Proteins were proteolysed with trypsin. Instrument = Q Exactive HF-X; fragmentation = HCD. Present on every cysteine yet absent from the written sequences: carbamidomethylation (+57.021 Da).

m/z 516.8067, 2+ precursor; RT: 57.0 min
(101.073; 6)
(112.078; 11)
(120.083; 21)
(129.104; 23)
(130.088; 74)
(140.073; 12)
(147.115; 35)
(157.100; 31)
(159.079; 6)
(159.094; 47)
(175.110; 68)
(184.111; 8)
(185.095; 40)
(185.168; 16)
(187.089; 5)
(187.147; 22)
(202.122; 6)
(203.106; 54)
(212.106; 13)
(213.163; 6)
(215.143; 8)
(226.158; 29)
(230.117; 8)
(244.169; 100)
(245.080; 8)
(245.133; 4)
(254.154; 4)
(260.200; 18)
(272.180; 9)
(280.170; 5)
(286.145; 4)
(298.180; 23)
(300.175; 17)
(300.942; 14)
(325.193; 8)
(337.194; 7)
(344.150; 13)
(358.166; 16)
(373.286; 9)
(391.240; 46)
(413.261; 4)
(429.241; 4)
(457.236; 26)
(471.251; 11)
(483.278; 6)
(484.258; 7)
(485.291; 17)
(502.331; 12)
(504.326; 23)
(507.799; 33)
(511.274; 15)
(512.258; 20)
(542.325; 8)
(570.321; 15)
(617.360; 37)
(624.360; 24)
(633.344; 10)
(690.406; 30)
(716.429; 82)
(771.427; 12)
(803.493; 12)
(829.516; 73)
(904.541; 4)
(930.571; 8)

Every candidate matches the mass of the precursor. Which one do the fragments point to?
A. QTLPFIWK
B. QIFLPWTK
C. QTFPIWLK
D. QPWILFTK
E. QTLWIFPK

Final answer: E, QTLWIFPK. Per candidate, the matched b and y ions number 5 for A, 2 for B, 5 for C, 2 for D and 8 for E.

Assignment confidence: 99%
Fragment ions: 147.12 y1, 244.17 y2, 391.24 y3, 504.33 y4, 690.41 y5, 803.49 y6, 904.54 y7, 230.12 b2, 129.10 y1-H2O, 130.09 y1-NH3, 226.16 y2-H2O, 337.19 y5-NH3²⁺, 212.11 b2-H2O, 325.19 b3-H2O, 511.27 b4-H2O, 512.26 b4-NH3, 624.36 b5-H2O, 771.43 b6-H2O, 101.07 a1, 202.12 a2, 507.80 prec-H2O²⁺, 187.15 TL-CO internal, 215.14 TL internal, 245.13 FP internal, 272.18 LW-CO internal, 300.18 LW internal, 413.26 LWI internal, 120.08 immonium F, 159.09 immonium W
Another precursor seems to contribute: TTLVDELLK, 2+, precursor 516.31. Ions: 203.11 b2, 260.20 y2, 373.29 y3, 502.33 y4, 617.36 y5, 716.43 y6, 829.52 y7